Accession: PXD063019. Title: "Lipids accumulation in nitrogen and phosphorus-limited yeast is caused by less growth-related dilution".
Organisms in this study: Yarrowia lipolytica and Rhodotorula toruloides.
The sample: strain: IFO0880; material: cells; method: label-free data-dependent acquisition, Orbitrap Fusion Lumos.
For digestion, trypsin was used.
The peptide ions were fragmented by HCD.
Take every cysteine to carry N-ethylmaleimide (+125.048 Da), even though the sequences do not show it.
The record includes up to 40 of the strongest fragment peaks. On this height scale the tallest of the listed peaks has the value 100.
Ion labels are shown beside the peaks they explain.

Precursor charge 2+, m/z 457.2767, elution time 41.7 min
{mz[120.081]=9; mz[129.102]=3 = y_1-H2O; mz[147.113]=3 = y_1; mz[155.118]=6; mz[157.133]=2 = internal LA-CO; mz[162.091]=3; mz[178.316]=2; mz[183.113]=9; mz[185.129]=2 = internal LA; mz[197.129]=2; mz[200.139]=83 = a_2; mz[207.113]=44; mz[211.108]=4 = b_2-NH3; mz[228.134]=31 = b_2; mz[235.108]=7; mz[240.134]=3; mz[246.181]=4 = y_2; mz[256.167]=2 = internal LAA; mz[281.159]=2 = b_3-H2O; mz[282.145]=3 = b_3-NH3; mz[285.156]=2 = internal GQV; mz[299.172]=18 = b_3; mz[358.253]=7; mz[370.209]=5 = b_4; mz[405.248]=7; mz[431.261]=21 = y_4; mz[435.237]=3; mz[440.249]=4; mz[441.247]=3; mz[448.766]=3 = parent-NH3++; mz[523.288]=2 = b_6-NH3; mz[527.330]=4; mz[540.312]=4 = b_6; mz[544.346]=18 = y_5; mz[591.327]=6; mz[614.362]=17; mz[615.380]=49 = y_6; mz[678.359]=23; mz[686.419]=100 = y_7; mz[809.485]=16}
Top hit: NLAALGQVK
Confidence: 99%
Mods: none
Matched intensity: 67%
Cleavages seen: 7 of 8
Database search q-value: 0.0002
Measured neutral mass: 912.539 Da